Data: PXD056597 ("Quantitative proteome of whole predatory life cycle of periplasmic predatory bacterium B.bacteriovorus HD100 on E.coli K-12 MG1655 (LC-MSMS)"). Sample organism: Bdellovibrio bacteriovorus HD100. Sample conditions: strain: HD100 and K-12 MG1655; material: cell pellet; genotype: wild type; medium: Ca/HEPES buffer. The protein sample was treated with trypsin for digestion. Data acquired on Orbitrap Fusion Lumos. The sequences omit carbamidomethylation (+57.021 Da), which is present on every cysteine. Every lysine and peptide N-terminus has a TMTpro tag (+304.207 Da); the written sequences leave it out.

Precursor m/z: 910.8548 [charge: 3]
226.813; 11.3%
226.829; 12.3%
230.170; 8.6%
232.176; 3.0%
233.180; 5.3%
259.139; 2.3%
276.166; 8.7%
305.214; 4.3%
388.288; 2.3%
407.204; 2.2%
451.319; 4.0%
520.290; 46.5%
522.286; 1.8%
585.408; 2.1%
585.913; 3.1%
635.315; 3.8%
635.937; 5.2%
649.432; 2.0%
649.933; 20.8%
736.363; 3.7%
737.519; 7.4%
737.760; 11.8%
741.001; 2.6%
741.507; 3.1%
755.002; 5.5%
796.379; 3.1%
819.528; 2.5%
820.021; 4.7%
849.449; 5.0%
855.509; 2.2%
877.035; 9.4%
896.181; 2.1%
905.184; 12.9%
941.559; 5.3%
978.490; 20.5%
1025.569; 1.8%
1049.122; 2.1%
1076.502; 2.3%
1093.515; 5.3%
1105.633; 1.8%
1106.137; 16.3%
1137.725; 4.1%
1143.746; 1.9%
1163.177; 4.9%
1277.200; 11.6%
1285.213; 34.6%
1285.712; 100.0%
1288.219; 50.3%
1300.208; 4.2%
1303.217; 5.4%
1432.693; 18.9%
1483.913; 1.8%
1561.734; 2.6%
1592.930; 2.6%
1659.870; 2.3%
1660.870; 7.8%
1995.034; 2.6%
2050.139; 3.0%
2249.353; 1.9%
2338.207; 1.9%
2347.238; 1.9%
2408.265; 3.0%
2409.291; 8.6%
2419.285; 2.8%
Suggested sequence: KKEPLEDELTDIMTR
Estimated probability: 0.65
Runners-up: KKEPLEDELTDLMTR, probability 0.35
The I/L forms fit the peaks equally well.
Precursor neutral mass: 2729.543 Da
Identified fragments under the best match:
- y2, 276.166
- y3, 407.204
- y4, 520.290
- y5, 635.315
- y6, 736.363
- y7, 849.449
- y8, 978.490
- y9, 1093.515
- y12, 1432.693
- y13, 1561.734
- b1, 737.519
- b2^2, 585.408
- b3^2, 649.933
- b5^2, 755.002
- b6^2, 819.528
- b7^2, 877.035
- b8^2, 941.559
- b11^2, 1106.137
- y2-17, 259.139
- y9-17, 1076.502
- precursor-17^3, 905.184
- whole tag, 305.214